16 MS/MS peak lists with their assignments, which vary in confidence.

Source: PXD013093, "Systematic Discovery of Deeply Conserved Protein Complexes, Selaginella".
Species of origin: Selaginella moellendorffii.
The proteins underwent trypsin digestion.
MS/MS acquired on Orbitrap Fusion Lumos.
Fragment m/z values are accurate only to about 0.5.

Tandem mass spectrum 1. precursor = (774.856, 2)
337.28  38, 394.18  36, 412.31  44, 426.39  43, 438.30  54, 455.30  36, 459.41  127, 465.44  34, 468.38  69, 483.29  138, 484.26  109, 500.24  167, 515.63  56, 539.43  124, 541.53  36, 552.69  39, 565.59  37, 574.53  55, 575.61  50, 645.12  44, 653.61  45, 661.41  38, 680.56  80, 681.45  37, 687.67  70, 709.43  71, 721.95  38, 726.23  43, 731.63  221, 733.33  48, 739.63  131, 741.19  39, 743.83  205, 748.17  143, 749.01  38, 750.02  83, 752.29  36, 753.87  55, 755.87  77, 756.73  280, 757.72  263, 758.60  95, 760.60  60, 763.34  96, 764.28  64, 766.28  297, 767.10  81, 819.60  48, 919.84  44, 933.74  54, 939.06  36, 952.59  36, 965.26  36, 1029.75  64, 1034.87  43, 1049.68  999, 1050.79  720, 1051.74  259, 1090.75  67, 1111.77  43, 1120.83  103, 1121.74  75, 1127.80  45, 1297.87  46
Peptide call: AGDANAPGGGTIENAPH
Estimated confidence: 0.40
Other possibilities: AGDANAPGGGTLENAPH, 0.40; another sequence or form, 0.20
Annotation, assuming the first: y4 = 438.30 | y6 = 680.56 | y10 = 952.59 | y11 = 1049.68 | y12 = 1120.83 | y14²⁺ = 653.61 | y16²⁺ = 739.63 | b6 = 500.24 | b13 = 1111.77 | b5-NH3 = 412.31 | b6-NH3 = 483.29 | prec-H2O²⁺ = 766.28 | y6 iso1 = 681.45 | y11 iso1 = 1050.79 | y12 iso1 = 1121.74

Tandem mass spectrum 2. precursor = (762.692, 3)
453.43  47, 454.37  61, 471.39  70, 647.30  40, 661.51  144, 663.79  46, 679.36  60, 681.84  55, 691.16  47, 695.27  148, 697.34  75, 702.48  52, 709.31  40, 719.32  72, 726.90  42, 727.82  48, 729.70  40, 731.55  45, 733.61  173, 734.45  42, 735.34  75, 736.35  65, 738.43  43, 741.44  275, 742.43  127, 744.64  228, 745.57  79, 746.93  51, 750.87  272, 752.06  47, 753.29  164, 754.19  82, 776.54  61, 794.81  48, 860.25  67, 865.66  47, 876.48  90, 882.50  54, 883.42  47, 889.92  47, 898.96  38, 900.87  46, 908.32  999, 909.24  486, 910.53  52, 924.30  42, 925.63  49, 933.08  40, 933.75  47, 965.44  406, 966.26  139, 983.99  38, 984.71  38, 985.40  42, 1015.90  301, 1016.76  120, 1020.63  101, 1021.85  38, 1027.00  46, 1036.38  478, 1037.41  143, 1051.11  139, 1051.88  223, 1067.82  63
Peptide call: SPATNPELNM(+15.99)YWADATMTKK with an M+1 precursor
Estimated confidence: 0.75
Other possibilities: SPATNPELNMYWADATM(+15.99)TKK with an M+1 precursor, 0.15
Annotation, assuming the first: y15²⁺ = 908.32 | y16²⁺ = 965.44 | y17²⁺ = 1015.90 | y18²⁺ = 1051.11 | y19³⁺ = 733.61 | b5 = 471.39 | b7 = 697.34 | y6-H2O = 661.51

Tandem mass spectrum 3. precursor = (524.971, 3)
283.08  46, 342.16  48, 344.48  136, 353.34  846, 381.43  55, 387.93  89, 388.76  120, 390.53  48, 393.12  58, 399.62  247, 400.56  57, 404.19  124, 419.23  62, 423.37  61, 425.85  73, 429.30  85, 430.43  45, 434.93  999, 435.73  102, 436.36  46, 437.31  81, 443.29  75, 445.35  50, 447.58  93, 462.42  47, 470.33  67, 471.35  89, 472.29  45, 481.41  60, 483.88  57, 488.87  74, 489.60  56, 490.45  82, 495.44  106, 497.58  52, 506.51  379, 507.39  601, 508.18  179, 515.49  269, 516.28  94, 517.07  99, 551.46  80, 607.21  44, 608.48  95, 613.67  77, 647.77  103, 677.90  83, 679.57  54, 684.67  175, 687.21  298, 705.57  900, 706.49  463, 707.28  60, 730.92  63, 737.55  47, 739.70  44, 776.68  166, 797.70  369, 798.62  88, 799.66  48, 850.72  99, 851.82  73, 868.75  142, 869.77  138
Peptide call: LSLADLALAPIASW(+3.99)K
Estimated confidence: 0.85
Other possibilities: another sequence or form, 0.15
Chemical formula: C73H121N17O21
Annotation: y4 = 495.44 | y5 = 608.48 | y6 = 705.57 | y6²⁺ = 353.34 | y7 = 776.68 | y13²⁺ = 687.21 | b6 = 613.67 | b7 = 684.67 | b8 = 797.70 | b8²⁺ = 399.62 | b9 = 868.75 | b9²⁺ = 434.93 | b9-H2O = 850.72 | y6 iso1 = 706.49 | b8 iso1 = 798.62

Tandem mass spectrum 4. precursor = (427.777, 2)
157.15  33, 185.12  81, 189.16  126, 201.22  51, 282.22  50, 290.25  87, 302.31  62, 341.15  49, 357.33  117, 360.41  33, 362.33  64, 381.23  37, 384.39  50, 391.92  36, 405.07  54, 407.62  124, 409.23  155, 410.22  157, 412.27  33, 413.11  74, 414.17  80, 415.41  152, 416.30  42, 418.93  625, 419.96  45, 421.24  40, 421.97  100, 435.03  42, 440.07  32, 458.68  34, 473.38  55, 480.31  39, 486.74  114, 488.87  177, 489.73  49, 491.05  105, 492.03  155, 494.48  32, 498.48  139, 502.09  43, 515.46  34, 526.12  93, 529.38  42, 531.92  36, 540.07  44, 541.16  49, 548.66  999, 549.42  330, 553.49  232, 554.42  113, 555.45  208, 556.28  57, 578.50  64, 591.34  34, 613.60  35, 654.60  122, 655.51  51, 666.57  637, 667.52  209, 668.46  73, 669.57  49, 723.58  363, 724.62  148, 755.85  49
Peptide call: VTRPVLGI
Estimated confidence: 0.98
Chemical formula: C39H71N11O10
Annotation: y2 = 189.16 | y3 = 302.31 | y5 = 498.48 | y6 = 654.60 | b2 = 201.22 | b3 = 357.33 | b5 = 553.49 | b6 = 666.57 | b7 = 723.58 | prec-H2O²⁺ = 418.93 | b5 iso1 = 554.42 | y6 iso1 = 655.51 | b6 iso1 = 667.52 | b7 iso1 = 724.62

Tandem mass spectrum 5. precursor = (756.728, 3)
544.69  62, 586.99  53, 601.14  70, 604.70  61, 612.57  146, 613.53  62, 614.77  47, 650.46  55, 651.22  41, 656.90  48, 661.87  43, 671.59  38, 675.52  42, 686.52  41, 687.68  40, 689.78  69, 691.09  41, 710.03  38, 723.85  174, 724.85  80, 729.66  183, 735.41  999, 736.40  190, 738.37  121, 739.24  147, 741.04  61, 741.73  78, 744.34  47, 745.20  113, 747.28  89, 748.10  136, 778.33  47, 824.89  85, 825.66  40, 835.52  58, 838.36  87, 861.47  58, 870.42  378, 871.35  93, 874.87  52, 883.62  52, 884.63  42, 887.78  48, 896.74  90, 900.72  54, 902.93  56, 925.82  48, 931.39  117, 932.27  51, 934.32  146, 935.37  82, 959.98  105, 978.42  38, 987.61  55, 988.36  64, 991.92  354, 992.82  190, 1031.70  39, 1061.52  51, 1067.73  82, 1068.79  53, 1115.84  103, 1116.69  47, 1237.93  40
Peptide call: VWDKPIGPHGIGNFEVNLM(+15.99)K with an M+1 precursor
Estimated confidence: 0.98
Chemical formula: C104H159N27O28S
Annotation: y7 = 896.74 | y9 = 1067.73 | y11 = 1237.93 | y16²⁺ = 870.42 | y17²⁺ = 934.32 | y18²⁺ = 991.92 | y19³⁺ = 723.85 | b11²⁺ = 601.14 | b13²⁺ = 686.52 | b15²⁺ = 824.89 | b17²⁺ = 931.39 | y9 iso1 = 1068.79

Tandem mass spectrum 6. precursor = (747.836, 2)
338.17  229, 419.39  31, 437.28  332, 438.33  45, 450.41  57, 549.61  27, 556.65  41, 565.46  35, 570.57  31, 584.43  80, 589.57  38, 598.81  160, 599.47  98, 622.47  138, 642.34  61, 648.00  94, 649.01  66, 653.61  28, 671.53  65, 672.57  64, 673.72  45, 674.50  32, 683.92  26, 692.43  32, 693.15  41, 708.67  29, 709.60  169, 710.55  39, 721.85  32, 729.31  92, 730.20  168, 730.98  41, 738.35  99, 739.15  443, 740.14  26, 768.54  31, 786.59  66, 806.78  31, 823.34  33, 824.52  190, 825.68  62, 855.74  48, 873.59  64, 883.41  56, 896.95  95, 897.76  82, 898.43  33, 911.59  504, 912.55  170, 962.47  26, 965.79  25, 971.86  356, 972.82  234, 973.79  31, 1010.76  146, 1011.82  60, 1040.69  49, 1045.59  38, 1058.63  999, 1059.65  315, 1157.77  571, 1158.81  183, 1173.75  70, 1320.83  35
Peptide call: FW(+3.99)VFSDSGDQFR
Estimated confidence: 0.90
Chemical formula: C69H91N17O21
Annotation: y3 = 450.41 | y4 = 565.46 | y5 = 622.47 | y6 = 709.60 | y7 = 824.52 | y8 = 911.59 | y9 = 1058.63 | y10 = 1157.77 | b2 = 338.17 | b3 = 437.28 | b4 = 584.43 | b5 = 671.53 | b6 = 786.59 | b7 = 873.59 | b9 = 1045.59 | b10 = 1173.75 | b11 = 1320.83 | y6-NH3 = 692.43 | y9-H2O = 1040.69 | b3-H2O = 419.39 | b5-H2O = 653.61 | b6-H2O = 768.54 | prec-H2O²⁺ = 739.15 | b3 iso1 = 438.33 | y6 iso1 = 710.55 | y7 iso1 = 825.68 | y9 iso1 = 1059.65 | y10 iso1 = 1158.81

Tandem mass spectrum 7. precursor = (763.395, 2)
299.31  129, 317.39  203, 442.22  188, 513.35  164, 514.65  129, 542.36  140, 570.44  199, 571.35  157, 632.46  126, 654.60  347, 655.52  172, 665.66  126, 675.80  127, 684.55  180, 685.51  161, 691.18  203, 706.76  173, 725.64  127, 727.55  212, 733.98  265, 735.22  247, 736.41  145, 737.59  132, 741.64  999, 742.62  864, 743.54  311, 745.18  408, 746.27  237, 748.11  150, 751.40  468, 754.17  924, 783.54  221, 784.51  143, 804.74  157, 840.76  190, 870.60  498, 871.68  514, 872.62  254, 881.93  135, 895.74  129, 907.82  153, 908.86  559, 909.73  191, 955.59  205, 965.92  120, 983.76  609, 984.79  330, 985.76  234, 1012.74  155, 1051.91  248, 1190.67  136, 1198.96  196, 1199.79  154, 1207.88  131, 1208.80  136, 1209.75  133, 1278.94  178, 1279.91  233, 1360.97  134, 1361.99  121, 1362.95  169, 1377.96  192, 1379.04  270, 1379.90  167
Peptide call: YYDVLEGNGPVAVK with an M+2 precursor
Estimated confidence: 0.98
Chemical formula: C70H106N16O22
Annotation: y3 = 317.39 | y6 = 570.44 | y7 = 684.55 | y8 = 741.64 | y9 = 870.60 | y10 = 983.76 | y13 = 1360.97 | b3 = 442.22 | b5 = 654.60 | b6 = 783.54 | b11 = 1207.88 | b13 = 1377.96 | b11-NH3 = 1190.67 | a2 = 299.31 | a4 or y5 = 513.35 | b5 iso1 = 655.52 | b6 iso1 = 784.51 | y10 iso1 = 984.79 | y13 iso1 = 1361.99

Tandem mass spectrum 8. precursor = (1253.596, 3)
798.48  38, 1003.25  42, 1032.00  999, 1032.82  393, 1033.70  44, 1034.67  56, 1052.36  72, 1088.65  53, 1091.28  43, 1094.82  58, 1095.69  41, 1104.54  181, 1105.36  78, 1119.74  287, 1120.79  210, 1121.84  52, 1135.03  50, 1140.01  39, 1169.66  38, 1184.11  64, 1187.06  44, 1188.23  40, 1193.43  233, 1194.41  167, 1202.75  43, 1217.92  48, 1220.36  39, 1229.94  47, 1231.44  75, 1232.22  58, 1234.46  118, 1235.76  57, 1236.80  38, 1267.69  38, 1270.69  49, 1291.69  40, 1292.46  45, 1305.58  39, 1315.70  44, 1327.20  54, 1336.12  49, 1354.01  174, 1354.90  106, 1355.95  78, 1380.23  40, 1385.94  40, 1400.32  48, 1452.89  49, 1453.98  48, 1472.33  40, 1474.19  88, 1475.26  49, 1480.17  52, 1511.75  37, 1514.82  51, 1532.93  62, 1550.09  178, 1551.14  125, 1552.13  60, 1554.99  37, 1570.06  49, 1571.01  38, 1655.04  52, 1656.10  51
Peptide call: SPASVEVQSGGSTQSFPVEAGVTTVSM(+15.99)PFQ(+0.98)EGQQSAK with an M+2 precursor
Estimated confidence: 0.25
Other possibilities: SPASVEVQSGGSTQSFPVEAGVTTVSM(+15.99)PFQEGQ(+0.98)QSAK with an M+2 precursor, 0.15; SPASVEVQSGGSTQSFPVEAGVTTVSM(+15.99)PFQEGQQ(+0.98)SAK with an M+2 precursor, 0.15; SPASVEVQSGGSTQ(+0.98)SFPVEAGVTTVSM(+15.99)PFQEGQQSAK with an M+2 precursor, 0.05; another sequence or form, 0.40
Annotation, assuming the first: y11 = 1267.69 | y14 = 1554.99 | y21²⁺ = 1104.54 | b8 = 798.48 | b14 = 1315.70 | b16 = 1550.09 | b16-NH3 = 1532.93 | b25-H2O²⁺ = 1193.43 | b16 iso1 = 1551.14

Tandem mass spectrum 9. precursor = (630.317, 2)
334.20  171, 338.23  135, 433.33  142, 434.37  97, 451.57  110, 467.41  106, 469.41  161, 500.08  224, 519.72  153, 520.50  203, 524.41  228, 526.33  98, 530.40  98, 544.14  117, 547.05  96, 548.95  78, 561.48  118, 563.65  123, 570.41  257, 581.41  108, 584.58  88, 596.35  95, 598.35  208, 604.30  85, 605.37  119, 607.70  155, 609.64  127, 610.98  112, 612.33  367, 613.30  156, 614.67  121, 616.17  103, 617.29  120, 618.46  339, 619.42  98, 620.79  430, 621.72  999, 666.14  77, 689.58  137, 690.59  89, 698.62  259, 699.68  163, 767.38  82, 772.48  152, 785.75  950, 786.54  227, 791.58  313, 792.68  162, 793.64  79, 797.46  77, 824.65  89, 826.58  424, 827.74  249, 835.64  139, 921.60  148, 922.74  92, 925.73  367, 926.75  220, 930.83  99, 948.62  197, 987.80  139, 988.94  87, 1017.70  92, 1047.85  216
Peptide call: GYIVQQTMYR with an M+1 precursor
Estimated confidence: 0.99
Chemical formula: C56H87N15O16S
Annotation: y2 = 338.23 | y3 = 469.41 | y4 = 570.41 | y5 = 698.62 | y6 = 826.58 | y7 = 925.73 | b3 = 334.20 | b4 = 433.33 | b5 = 561.48 | b6 = 689.58 | b8 = 921.60 | b7-H2O = 772.48 | prec-H2O²⁺ = 620.79 | y6 iso1 = 827.74 | b8 iso1 = 922.74 | y7 iso1 = 926.75

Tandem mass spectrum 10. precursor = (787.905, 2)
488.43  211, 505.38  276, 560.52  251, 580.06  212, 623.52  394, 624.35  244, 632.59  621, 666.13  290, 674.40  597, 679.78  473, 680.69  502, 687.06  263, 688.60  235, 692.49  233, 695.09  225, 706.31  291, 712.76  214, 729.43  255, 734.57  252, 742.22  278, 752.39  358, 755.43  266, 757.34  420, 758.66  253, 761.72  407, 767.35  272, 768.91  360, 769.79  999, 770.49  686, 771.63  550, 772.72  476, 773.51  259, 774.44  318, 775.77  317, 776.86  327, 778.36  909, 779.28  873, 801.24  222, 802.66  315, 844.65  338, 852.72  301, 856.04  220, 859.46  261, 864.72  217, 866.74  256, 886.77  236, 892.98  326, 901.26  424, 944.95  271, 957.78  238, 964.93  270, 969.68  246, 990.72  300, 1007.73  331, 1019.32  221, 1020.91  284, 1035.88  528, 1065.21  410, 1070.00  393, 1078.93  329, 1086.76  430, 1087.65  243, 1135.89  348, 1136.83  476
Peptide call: YFQGSFENLSLIR with an M+1 precursor
Estimated confidence: 0.98
Chemical formula: C73H108N18O21
Annotation: y4 = 488.43 | y7 = 844.65 | y9 = 1078.93 | y10 = 1135.89 | y11²⁺ = 632.59 | y12²⁺ = 706.31 | b7 = 859.46 | b9 = 1086.76 | prec-H2O²⁺ = 778.36 | b9 iso1 = 1087.65

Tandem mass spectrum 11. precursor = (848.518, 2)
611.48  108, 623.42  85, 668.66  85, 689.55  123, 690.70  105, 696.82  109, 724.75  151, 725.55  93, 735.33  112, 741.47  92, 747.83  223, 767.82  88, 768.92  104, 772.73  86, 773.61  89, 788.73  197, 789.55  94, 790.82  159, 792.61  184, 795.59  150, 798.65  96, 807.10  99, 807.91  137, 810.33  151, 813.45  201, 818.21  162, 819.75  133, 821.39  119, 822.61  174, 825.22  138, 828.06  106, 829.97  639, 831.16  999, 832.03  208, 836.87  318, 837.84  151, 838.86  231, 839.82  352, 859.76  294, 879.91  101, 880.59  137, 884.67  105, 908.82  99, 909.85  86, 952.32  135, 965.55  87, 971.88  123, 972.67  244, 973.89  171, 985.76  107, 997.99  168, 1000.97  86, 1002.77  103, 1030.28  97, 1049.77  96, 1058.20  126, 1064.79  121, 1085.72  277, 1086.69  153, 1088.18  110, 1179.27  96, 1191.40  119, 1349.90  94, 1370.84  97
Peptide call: ILLGDVILAVDNLSIK
Estimated confidence: 0.80
Other possibilities: another sequence or form, 0.20
Annotation: y6 = 689.55 | y7 = 788.73 | y8 = 859.76 | y9 = 972.67 | y10 = 1085.72 | b6 = 611.48 | b7 = 724.75 | b9 = 908.82 | b13 = 1349.90 | b8-H2O = 819.75 | prec-H2O²⁺ = 839.82 | b7 iso1 = 725.55 | y7 iso1 = 789.55 | y10 iso1 = 1086.69

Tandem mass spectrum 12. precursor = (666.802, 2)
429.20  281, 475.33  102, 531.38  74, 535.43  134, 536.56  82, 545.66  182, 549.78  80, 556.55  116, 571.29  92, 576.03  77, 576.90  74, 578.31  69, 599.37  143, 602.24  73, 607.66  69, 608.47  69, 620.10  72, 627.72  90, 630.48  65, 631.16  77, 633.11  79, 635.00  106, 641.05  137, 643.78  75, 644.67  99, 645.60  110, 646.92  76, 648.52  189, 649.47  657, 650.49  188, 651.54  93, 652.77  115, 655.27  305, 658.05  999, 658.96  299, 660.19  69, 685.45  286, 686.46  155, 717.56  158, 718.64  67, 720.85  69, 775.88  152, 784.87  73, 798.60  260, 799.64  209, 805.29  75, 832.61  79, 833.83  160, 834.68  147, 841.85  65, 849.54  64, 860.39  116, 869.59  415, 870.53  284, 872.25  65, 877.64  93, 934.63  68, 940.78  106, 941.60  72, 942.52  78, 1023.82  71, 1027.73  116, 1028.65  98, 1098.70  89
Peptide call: FSASAAINDGGWH
Estimated confidence: 0.99
Chemical formula: C59H81N17O19
Annotation: y5 = 571.29 | y6 = 685.45 | y7 = 798.60 | y8 = 869.59 | y10 = 1027.73 | y11 = 1098.70 | b6 = 535.43 | b7 = 648.52 | b9 = 877.64 | b10 = 934.63 | b7-H2O = 630.48 | a9 = 849.54 | prec-H2O²⁺ = 658.05 | y6 iso1 = 686.46 | y8 iso1 = 870.53

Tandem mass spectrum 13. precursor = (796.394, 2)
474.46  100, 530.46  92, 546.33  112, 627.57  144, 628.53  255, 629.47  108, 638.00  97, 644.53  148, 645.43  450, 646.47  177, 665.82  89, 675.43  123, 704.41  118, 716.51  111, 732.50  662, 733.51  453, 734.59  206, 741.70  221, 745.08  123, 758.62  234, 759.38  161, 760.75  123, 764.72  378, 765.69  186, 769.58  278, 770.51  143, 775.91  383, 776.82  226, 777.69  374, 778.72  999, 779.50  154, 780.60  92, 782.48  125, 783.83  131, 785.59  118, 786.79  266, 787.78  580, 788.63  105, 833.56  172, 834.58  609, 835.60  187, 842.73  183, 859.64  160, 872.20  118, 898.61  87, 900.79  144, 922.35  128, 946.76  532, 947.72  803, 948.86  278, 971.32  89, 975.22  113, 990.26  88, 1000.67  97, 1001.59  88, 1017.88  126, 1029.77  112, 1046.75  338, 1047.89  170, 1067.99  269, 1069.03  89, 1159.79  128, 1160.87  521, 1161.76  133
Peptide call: M(+15.99)GNINVLTGSN(+0.98)GEIR
Estimated confidence: 0.45
Other possibilities: another sequence or form, 0.55
Annotation: y4 = 474.46 | y7 = 733.51 | y8 = 834.58 | y9 = 947.72 | y10 = 1046.75 | y11 = 1160.87 | b5 = 546.33 | b6 = 645.43 | b7 = 758.62 | b8 = 859.64 | y7-NH3 = 716.51 | b9-H2O = 898.61 | b6-NH3 or y12-H2O²⁺ = 628.53 | prec-H2O²⁺ = 787.78 | b6 iso1 = 646.47 | y7 iso1 = 734.59 | y8 iso1 = 835.60 | y9 iso1 = 948.86 | y10 iso1 = 1047.89 | y11 iso1 = 1161.76

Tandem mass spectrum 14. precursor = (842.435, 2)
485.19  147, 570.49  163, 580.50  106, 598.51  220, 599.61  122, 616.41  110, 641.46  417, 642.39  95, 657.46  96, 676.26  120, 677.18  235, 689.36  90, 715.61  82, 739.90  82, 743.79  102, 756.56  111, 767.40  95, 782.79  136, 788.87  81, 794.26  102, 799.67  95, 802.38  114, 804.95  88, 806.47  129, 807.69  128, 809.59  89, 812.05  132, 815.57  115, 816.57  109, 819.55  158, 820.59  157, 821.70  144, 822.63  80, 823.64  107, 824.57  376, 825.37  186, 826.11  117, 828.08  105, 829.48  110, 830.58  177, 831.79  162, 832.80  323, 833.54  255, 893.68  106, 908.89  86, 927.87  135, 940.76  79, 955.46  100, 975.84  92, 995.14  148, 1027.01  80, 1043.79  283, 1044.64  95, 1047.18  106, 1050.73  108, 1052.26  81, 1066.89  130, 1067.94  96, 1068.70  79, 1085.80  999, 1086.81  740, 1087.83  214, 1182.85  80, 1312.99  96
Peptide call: IEELLPEGSVDPQTR with an M+1 precursor
Estimated confidence: 0.99
Chemical formula: C72H119N19O27
Annotation: y5 = 616.41 | y6 = 715.61 | y7 = 802.38 | y10 = 1085.80 | b4 = 485.19 | b5 = 598.51 | b7 = 824.57 | b11 = 1182.85 | b5-H2O = 580.50 | b7-H2O = 806.47 | a5 = 570.49 | a9 = 940.76 | prec-H2O²⁺ = 832.80 | b7 iso1 = 825.37 | y10 iso1 = 1086.81

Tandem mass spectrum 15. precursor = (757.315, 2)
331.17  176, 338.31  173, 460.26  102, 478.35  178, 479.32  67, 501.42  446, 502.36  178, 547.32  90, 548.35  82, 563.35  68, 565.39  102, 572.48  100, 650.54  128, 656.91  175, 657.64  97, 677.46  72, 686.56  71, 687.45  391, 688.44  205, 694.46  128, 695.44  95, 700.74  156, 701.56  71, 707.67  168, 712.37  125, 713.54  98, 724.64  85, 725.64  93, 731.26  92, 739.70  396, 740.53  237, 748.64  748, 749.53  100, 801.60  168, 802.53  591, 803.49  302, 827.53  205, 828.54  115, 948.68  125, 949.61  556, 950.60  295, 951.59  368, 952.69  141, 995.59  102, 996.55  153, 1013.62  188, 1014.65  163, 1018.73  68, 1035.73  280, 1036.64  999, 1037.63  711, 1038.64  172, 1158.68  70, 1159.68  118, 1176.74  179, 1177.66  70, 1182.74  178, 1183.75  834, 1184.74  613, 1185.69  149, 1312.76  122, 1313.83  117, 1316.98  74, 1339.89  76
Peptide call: NSEFSFDN(+0.98)AYYR
Estimated confidence: 0.98
Chemical formula: C68H88N16O24
Annotation: y2 = 338.31 | y3 = 501.42 | y4 = 572.48 | y5 = 687.45 | y6 = 802.53 | y7 = 949.61 | y8 = 1036.64 | y9 = 1183.75 | y10 = 1312.76 | y10²⁺ = 656.91 | y11²⁺ = 700.74 | b3 = 331.17 | b4 = 478.35 | b5 = 565.39 | b6 = 712.37 | b7 = 827.53 | b9 = 1013.62 | b10 = 1176.74 | b11 = 1339.89 | y8-H2O = 1018.73 | b5-H2O = 547.32 | b6-H2O = 694.46 | b9-H2O = 995.59 | b9-NH3 = 996.55 | b10-H2O = 1158.68 | b10-NH3 = 1159.68 | prec-H2O²⁺ = 748.64 | b4 iso1 = 479.32 | y3 iso1 = 502.36 | y5 iso1 = 688.44 | y6 iso1 = 803.49 | b7 iso1 = 828.54 | y7 iso1 = 950.60 | y8 iso1 = 1037.63 | b10 iso1 = 1177.66 | y9 iso1 = 1184.74 | y10 iso1 = 1313.83

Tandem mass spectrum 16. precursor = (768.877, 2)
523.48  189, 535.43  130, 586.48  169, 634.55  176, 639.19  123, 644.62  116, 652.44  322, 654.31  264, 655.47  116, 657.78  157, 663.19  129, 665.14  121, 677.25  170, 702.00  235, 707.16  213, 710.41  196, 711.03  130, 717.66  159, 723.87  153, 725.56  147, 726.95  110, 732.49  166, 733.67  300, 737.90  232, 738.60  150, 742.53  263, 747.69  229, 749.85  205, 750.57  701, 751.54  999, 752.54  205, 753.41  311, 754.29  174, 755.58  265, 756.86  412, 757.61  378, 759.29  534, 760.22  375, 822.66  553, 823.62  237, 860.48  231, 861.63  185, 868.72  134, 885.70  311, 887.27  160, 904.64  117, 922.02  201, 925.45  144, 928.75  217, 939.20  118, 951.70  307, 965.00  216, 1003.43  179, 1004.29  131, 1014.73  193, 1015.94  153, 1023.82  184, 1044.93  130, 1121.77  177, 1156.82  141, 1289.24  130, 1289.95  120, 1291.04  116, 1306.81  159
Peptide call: not identified